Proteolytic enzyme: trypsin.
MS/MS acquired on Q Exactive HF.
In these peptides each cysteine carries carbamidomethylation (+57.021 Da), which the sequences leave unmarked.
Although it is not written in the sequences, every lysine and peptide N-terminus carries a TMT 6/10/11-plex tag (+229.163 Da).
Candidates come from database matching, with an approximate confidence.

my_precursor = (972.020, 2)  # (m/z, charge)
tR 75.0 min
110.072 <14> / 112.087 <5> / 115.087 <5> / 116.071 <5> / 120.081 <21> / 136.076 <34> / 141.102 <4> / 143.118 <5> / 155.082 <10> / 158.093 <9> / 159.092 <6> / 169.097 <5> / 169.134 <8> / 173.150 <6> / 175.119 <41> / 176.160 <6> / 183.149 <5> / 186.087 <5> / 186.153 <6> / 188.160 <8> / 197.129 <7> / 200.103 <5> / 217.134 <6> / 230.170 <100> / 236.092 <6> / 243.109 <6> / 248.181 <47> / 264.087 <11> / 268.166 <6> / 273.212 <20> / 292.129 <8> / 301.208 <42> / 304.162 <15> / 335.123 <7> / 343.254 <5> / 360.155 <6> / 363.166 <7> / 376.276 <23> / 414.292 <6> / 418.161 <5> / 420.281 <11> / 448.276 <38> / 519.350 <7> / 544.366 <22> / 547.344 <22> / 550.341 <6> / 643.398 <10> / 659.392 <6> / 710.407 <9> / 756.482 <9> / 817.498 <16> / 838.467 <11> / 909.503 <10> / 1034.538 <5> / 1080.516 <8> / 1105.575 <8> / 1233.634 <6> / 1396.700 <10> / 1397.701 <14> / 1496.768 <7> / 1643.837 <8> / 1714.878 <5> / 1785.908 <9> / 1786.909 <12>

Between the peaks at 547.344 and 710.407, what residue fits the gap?
The distance between the peaks is 163.063, which fits the residue mass of tyrosine (Y), 163.063.

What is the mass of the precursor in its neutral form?
With 1.00728 as the proton mass, (m/z − 1.00728) × 2 = 1942.025 Da.

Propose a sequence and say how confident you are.
AFVYQAYQAANQLAR
Confidence: 99%

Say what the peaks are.
y1 = 175.12, y9 = 1034.54, y10 = 1105.58, y11 = 1233.63, y12 = 1396.70, b1 = 301.21, b2 = 448.28, b3 = 547.34, b4 = 710.41, b5 = 838.47, b6 = 909.50, y1-NH3 = 158.09, a1 = 273.21, a2 = 420.28, a3 = 519.35, int YQA = 363.17, immonium R-NH3 = 112.09, immonium F = 120.08, immonium Y = 136.08, tag ion = 230.17, y12 isotope = 1397.70

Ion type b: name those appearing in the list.
b1, b2, b3, b4, b5 and b6.

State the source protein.
Gamma-glutamyl phosphate reductase (proA, Q31KZ6), residues 7 to 21; it is shared, with other genes numbering 1.

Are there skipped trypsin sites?
Zero missed sites.